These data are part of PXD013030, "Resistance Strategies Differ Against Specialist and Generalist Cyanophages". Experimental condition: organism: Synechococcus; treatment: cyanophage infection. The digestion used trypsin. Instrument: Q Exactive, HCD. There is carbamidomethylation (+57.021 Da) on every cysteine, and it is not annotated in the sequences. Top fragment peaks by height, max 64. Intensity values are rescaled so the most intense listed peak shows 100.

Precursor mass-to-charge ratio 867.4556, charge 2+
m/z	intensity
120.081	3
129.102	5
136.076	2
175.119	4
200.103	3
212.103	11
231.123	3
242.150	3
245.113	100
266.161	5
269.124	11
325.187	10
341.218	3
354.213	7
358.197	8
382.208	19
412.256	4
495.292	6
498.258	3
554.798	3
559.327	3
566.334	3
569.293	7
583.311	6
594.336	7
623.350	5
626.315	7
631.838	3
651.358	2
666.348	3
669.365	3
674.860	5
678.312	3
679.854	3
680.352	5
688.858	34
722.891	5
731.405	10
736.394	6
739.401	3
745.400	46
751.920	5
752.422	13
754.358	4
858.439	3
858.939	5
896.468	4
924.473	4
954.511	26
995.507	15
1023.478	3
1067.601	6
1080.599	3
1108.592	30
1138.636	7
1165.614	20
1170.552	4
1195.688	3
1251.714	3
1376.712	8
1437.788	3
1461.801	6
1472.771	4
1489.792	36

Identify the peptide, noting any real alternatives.
KHSQICLGALGPNLPE
Estimated probability: 0.99
Other candidates: none

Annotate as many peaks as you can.
212.103 -> PN internal, 242.150 -> QI internal, 245.113 -> y2, 266.161 -> b2, 269.124 -> GPN internal, 325.187 -> PNL internal, 358.197 -> y3, 382.208 -> LGPN internal, 498.258 -> b9 2+, 554.798 -> b10 2+, 569.293 -> y5, 583.311 -> b11 2+, 594.336 -> b5, 626.315 -> y6, 631.838 -> b12 2+, 679.854 -> b13-H2O 2+, 680.352 -> b13-H2O 2+ iso1, 688.858 -> b13 2+, 736.394 -> b14-H2O 2+, 739.401 -> y7, 745.400 -> b14 2+, 858.939 -> precursor-NH3 2+, 924.473 -> b8, 995.507 -> b9, 1080.599 -> a10, 1108.592 -> b10, 1165.614 -> b11, 1376.712 -> b13, 1461.801 -> a14, 1472.771 -> b14-NH3, 1489.792 -> b14

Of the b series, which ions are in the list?
b2, b5, b8, b9, b10, b11, b12, b13 and b14.

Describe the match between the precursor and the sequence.
Error +2.1 ppm vs. calculated m/z 867.4538.

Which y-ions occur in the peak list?
y2, y3, y5, y6 and y7.

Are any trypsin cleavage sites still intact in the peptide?
Yes; the enzyme missed 1, after K1.